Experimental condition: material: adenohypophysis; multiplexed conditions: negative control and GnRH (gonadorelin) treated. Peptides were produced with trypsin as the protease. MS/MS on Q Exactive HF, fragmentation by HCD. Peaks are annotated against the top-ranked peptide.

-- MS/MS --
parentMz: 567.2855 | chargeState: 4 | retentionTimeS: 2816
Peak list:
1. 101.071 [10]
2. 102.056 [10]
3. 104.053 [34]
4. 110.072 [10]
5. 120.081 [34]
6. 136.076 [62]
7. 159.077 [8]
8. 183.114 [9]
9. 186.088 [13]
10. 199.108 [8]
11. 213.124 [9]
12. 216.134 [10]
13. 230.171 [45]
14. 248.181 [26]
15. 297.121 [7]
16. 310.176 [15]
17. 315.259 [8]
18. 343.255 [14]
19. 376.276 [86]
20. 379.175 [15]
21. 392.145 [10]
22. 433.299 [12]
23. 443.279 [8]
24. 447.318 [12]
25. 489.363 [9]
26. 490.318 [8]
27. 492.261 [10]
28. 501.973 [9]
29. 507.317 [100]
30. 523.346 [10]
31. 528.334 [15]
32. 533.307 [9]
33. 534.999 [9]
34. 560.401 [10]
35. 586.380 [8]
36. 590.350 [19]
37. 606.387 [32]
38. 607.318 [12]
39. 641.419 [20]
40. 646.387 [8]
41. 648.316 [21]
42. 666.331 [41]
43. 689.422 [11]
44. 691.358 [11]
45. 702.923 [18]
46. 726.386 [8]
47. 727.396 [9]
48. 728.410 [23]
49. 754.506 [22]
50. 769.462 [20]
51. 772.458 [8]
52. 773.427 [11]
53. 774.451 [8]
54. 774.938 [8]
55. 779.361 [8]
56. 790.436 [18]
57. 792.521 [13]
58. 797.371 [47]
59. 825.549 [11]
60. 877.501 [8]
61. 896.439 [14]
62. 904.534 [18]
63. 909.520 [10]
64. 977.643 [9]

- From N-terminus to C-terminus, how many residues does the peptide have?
  A total of 16 residues.

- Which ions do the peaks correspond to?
  y2 507.317 | y1 376.276 | imm(Y) 136.076 | b5 797.371 | tag ion 230.171 | b4 666.331 | imm(M) 104.053 | imm(F) 120.081 | y3 606.387 | b4-H2O 648.316 | b6 896.439 | GQ internal 186.088 | imm(Q) 101.071 | imm(E) 102.056 | SA internal 159.077 | b5-H2O 779.361

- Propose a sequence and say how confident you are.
  [TMT6plex]-DFSSMVSAEEGQYVMK[TMT6plex], 0.99

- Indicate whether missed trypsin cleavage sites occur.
  Count: 0.

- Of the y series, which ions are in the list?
  y1, y2 and y3.

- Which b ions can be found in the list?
  b4, b5 and b6.